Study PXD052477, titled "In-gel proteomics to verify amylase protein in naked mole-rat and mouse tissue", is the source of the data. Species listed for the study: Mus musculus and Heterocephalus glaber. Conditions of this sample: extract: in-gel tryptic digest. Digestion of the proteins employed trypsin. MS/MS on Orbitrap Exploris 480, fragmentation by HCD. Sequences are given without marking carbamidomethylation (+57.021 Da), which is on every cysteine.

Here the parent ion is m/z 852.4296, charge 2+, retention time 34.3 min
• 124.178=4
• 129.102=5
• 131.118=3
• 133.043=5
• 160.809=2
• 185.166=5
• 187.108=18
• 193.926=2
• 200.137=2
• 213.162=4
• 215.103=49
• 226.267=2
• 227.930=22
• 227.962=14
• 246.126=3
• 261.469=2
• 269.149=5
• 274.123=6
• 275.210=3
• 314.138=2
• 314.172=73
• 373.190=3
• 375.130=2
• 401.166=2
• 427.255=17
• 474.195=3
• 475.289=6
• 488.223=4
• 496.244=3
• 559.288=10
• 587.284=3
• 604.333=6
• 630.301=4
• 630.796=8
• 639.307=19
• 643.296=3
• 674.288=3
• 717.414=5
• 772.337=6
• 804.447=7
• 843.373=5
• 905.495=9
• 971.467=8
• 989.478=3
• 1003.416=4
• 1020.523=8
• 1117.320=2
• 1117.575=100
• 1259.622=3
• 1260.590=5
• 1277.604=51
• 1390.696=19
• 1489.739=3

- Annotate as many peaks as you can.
  y1-H2O: 129.102
immonium C(cam): 133.043
int VI-CO: 185.166
a2: 187.108
int VI: 213.162
b2: 215.103
int IC-CO: 246.126
int IC: 274.123
y2: 275.210
int PDT: 314.138
b3: 314.172
int VIC: 373.190
int PDTS: 401.166
b4: 427.255
y4: 475.289
y10²⁺: 559.288
b5: 587.284
y5: 604.333
y11-H2O²⁺: 630.301
y11-NH3²⁺: 630.796
y11²⁺: 639.307
int PDTSLE: 643.296
y6: 717.414
y7: 804.447
y8: 905.495
y9: 1020.523
y10: 1117.575
y11-NH3: 1260.590
y11: 1277.604
y12: 1390.696

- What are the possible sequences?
  DVVICPDTSLEEAKK [99%]

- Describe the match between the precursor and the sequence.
  Against the calculated m/z of 852.4297, the error is -0.1 ppm.

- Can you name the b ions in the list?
  b2, b3, b4 and b5.

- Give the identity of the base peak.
  m/z 1117.575 is due to y10, that is, the last 10 residues (PDTSLEEAKK), charge 1+.